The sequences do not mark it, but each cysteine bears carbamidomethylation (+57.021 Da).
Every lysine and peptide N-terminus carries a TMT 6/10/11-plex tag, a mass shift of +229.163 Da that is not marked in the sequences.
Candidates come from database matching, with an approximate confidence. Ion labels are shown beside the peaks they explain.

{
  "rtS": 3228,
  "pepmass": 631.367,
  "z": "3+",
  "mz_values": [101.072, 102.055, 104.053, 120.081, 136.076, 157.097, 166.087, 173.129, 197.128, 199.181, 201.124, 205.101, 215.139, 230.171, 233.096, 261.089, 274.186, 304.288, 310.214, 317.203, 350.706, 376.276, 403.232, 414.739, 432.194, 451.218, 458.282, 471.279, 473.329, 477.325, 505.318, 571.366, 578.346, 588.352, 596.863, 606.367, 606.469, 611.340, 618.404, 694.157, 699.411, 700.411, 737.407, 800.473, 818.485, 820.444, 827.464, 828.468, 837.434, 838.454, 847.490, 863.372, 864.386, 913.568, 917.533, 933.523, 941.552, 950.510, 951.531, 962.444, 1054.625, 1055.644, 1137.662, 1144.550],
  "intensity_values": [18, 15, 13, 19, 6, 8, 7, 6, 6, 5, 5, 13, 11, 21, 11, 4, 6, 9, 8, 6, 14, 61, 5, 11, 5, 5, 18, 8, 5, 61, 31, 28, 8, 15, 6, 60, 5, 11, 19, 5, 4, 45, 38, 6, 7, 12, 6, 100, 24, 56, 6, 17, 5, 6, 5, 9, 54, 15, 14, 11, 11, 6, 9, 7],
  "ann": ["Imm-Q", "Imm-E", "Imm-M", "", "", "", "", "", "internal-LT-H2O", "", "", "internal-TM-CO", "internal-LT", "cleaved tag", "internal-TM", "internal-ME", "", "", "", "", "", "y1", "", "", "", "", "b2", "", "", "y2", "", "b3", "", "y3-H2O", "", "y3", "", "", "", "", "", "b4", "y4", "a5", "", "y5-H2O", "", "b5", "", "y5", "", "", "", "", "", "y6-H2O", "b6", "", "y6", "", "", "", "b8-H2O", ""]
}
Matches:
1) LDLEQLLTMETK 99%
Formula: C78[13C]8H148N16[15N]2O26S | Matched intensity: 66% | Cleavages seen: 10 of 11 | Protein match: Engulfment and cell motility protein 3 (Elmo3, Q499U2) | Protein positions: 673-684 | Species: Rattus norvegicus | Precursor neutral mass: 1891.079 Da | Stretches of unproven order: L1-D2

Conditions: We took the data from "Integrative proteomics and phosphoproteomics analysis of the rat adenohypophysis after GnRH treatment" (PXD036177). Sample species: Rattus norvegicus. The sample: material: adenohypophysis; multiplexed conditions: negative control and GnRH (gonadorelin) treated. The protease here was trypsin. Recorded with HCD fragmentation (instrument: Q Exactive HF).